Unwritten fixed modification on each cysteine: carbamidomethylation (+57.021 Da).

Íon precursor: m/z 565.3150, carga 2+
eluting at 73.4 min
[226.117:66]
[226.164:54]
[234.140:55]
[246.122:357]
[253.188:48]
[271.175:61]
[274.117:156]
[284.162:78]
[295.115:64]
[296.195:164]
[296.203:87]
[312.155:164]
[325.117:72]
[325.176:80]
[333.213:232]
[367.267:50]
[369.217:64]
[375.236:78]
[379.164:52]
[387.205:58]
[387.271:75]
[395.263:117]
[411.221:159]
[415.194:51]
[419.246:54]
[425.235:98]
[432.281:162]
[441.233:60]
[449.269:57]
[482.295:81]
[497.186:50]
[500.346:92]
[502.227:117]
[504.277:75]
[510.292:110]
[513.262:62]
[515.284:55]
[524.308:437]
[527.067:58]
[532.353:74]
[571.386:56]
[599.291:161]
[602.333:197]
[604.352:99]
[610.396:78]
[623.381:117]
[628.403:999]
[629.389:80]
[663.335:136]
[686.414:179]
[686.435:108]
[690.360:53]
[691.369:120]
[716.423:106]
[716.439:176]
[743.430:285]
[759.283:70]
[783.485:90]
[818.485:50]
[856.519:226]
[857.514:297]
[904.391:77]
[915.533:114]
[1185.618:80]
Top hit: SWLDPVVVSK, 99%
Modifications: none
Precursor error: -2.2 ppm
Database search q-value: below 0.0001
Source protein: CRAL-TRIO domain-containing protein C3H8.02 (SPAC3H8.02, Q10138)
Taxon: Schizosaccharomyces pombe
Precursor neutral mass: 1128.615 Da
Identified fragments:
- 333.213: y3 +VSK
- 432.281: y4 +V
- 628.403: y6 +PV
- 743.430: y7 +D
- 856.519: y8 +L
- 274.117: b2 +SW
- 387.205: b3 +L
- 502.227: b4 +D
- 599.291: b5 +P
- 610.396: y6-H2O
- 246.122: a2
- 296.195: internal PVV
- 312.155: internal DPV
- 395.263: internal PVVV
- 411.221: internal DPVV
- 482.295: internal PVVVS

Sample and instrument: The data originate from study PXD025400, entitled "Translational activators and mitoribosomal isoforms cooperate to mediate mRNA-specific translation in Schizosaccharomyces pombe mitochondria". Sample species: Schizosaccharomyces pombe 927. Anti-cMyc immunoprecipitation from mitochondria (Mg2+), short SDS-PAGE migration, Coomassie staining, in-gel trypsin digestion; nanoElute C18 Aurora column 100 min gradient, timsTOF Pro PASEF DDA, m/z 100-1700. Sample conditions: material: mitochondria; extract: anti-cMyc immunoprecipitate. Enzymatic digestion was performed using trypsin. The mass spectrometer used for acquisition was timsTOF Pro.